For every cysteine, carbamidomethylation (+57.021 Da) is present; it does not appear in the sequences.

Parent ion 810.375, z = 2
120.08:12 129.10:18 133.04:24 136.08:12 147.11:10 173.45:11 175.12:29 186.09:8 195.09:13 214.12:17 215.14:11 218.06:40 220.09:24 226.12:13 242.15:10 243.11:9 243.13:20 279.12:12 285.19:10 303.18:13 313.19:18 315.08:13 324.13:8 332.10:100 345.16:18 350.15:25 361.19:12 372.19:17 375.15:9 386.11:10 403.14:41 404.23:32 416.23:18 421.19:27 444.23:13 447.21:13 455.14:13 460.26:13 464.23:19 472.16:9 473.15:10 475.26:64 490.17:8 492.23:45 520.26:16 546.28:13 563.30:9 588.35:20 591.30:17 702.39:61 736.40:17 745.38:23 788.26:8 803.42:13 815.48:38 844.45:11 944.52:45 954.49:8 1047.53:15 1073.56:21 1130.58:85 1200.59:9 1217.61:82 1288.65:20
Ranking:
- CGNASGEEINIATQR, 99%
Molecular formula: C63H106N22O26S
Bond coverage: 13 of 14
Observed mass: 1618.735 Da
Order not fixed by the main ion series: C1-G2
Fragment assignments:
175.12: y1+ +R
303.18: y2+ +Q
404.23: y3+ +T
475.26: y4+ +A
588.35: y5+ +I
702.39: y6+ +N
815.48: y7+ +I
944.52: y8+ +E
1073.56: y9+ +E
1130.58: y10+ +G
1217.61: y11+ +S
1288.65: y12+ +A
218.06: b2+ +CG
332.10: b3+ +N
403.14: b4+ +A
490.17: b5+ +S
1200.59: y11-NH3+
315.08: b3-NH3+
386.11: b4-NH3+
472.16: b5-H2O+
473.15: b5-NH3+
788.26: b8-NH3+
133.04: a1+
375.15: a4+
186.09: int. NA
215.14: int. EI-CO
243.11: int. GNA
243.13: int. EI

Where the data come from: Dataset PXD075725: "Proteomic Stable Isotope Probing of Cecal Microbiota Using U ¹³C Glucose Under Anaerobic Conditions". Sample conditions: organism: mouse cecal microbiota; treatment: 100% U-13C glucose labelling; medium: deoxygenated M9 medium with 0.3 g/L sodium thioglycolate; setting: anaerobic incubation. The digest was prepared with trypsin. How were the spectra acquired? On Orbitrap Fusion Lumos, using HCD.